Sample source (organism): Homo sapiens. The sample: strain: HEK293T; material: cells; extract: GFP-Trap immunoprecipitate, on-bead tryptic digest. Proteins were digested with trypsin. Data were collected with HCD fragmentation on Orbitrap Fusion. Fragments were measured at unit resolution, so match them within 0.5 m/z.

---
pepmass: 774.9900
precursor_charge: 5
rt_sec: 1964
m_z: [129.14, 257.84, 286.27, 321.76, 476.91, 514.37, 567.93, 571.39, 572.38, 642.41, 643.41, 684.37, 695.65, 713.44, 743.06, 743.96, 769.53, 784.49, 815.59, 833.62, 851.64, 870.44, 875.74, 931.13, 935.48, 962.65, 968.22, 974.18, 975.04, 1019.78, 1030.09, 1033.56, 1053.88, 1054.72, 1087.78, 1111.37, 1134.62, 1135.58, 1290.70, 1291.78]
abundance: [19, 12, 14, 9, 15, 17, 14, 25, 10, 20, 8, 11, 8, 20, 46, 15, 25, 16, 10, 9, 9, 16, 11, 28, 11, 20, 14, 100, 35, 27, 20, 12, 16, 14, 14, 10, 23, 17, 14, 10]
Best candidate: KAEAAAAAMATPARPGEAEDAAERPLQDEPAAAAGPGKGR, strong, 90%
PTMs: none | Precursor error: +1.5 ppm | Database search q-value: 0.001 | Neutral mass: 3869.914 Da | Order not shown by the fragments: K1-A5, A10-A18, E19-D28, P30-A31, P36-R40
Assignments:
- y5, 514.37
- y5++, 257.84
- y6, 571.39
- y6++, 286.27
- y7, 642.41
- y7++, 321.76
- y8, 713.44
- y9, 784.49
- y11++, 476.91
- y31+++, 1019.78
- y35+++, 1134.62
- b8, 684.37
- b9, 815.59
- b18++, 833.62
- b28+++, 931.13
- b29+++, 974.18
- b32+++, 1053.88
- y11-NH3, 935.48
- y21-H2O++ or b31+++, 1030.09
- y6 M+1, 572.38
- y7 M+1, 643.41